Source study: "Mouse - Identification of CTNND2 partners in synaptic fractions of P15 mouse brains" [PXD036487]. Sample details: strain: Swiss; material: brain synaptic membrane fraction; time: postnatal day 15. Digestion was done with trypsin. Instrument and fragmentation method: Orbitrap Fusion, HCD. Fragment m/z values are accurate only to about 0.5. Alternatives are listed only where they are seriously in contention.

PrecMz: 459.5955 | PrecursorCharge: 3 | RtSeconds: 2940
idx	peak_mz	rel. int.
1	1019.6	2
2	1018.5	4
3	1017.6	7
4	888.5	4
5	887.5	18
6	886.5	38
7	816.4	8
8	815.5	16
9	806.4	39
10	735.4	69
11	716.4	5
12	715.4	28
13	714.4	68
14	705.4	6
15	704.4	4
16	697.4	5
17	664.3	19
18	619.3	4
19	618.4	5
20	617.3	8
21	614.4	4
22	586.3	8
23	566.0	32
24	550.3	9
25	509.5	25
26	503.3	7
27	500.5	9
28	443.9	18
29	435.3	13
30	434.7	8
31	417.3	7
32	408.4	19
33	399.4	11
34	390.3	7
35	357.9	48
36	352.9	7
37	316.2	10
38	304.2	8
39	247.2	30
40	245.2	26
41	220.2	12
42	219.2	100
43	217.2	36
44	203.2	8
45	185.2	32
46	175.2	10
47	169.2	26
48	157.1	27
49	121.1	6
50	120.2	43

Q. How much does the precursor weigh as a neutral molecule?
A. It is 1375.765 Da, since (m/z − 1.00728) × 3 gives that value.

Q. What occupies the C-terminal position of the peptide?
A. Lysine, i.e. K.

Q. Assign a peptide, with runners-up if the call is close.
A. FVLMATPNLSRK (99%)

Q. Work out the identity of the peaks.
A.
Imm-F	120.2
a2	219.2
b2	247.2
y6++	357.9
y3	390.3
y7-H2O++	399.4
y7++	408.4
y8-H2O++	434.7
y8++	443.9
y9-H2O++	500.5
y4	503.3
y9++	509.5
y10++	566.0
y5	617.3
y6-NH3	697.4
y6	714.4
y6 isotope	715.4
y7	815.5
y7 isotope	816.4
y8	886.5
y8 isotope	887.5
y9	1017.6
y9 isotope	1018.5

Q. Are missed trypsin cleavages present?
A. Missed sites: 1, after R11.

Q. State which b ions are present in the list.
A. b2.